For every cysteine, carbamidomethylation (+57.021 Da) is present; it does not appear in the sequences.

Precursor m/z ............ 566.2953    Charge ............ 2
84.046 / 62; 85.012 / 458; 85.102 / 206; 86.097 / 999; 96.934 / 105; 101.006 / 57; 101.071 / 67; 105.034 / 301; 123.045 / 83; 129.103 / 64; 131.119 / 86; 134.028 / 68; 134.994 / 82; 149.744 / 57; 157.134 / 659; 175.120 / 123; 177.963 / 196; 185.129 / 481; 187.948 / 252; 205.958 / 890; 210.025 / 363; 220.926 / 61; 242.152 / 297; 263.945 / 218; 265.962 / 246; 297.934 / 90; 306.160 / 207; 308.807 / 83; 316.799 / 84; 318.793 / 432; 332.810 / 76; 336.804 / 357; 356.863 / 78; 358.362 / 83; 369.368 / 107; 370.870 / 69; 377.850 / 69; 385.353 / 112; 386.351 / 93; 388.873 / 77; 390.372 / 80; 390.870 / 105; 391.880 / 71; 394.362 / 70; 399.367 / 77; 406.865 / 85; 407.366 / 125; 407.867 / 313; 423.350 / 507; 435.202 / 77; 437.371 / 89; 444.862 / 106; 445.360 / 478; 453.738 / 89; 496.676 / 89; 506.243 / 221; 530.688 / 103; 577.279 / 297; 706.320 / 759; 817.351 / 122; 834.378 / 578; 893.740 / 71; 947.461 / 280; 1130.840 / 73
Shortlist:
1. ALLQEAAEMR - 0.99
Chemical formula: C47H82N14O16S; Backbone bonds with an ion: 8 of 9; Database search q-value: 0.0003; Source protein: Trichohyalin (Tc00.1047053510531.40, Q4DEW2); Location: 302-311; Taxon: Trypanosoma cruzi
Fragment assignments:
imm E-H2O 84.046
imm L/I 86.097
imm Q 101.071
a2 157.134
y1 175.120
b2 185.129
y2 306.160
y3 435.202
y4 506.243
y5 577.279
y6 706.320
y7-NH3 817.351
y7 834.378
y8 947.461

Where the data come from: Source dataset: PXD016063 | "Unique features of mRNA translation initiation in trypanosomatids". The study covers Leishmania tarentolae and Trypanosoma cruzi strain CL Brener. Digestion was done with trypsin. The mass spectrometer was Q Exactive.